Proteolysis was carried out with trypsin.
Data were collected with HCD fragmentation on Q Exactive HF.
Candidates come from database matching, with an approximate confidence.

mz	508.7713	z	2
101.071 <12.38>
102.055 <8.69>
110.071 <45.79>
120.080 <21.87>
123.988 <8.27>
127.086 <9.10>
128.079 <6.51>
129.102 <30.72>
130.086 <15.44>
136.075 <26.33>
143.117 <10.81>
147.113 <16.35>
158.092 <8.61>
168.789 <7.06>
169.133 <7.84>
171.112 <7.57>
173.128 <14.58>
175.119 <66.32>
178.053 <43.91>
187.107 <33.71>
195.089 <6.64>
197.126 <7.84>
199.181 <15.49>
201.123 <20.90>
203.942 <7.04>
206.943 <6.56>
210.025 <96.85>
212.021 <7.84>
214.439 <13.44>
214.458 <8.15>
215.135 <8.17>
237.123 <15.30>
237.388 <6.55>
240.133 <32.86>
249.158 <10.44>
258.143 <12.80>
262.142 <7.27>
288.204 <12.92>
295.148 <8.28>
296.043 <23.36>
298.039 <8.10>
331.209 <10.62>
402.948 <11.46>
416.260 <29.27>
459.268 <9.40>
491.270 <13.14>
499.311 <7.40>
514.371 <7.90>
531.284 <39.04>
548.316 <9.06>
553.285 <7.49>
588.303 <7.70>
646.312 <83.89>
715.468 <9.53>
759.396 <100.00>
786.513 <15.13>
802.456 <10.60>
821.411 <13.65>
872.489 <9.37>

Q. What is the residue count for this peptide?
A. Residues: 9.

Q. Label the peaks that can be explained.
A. 175.119 y1; 288.204 y2; 416.260 y3; 531.284 y4; 646.312 y5; 759.396 y6; 872.489 y7; 258.143 b3; 158.092 y1-NH3; 240.133 b3-H2O; 101.071 Q immonium

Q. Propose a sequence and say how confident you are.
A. GSILDDQLR, probability 99%

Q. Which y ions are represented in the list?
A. y1, y2, y3, y4, y5, y6 and y7.

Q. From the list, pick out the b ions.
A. b3.

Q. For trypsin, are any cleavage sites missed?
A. Zero.

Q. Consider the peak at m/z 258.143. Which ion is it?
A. The peak at m/z 258.143 is assigned to b3, which represents the first 3 residues (GSI), charge 1+.